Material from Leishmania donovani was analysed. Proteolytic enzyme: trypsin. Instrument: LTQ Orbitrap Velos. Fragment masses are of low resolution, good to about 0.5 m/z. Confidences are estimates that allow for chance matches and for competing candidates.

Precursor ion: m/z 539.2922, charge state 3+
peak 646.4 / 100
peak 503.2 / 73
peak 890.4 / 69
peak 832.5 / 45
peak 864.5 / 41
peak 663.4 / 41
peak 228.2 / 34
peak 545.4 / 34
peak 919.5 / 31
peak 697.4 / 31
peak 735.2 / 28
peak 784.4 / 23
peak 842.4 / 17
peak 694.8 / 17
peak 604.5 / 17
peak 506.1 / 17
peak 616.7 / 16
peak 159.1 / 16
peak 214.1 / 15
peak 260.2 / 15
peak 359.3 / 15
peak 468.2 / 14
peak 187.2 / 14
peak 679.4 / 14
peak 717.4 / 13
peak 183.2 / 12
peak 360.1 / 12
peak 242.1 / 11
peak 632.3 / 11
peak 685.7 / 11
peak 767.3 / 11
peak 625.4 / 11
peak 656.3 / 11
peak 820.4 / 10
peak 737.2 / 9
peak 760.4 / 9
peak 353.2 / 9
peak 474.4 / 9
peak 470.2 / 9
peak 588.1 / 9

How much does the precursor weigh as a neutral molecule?
From (m/z − 1.00728) × 3 we get 1614.855 Da.

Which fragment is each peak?
y2 (260.2), y3 (359.3), y4 (545.4), y5 (646.4), y6 (832.5), y7 (919.5), y11^2 (694.8), b2 (228.2), b6 (697.4), b7 (784.4), y2-18 (242.1), b7-17 (767.3), W immonium (159.1)

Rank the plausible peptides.
VKPNEESWTWVLK
Est. probability: 99%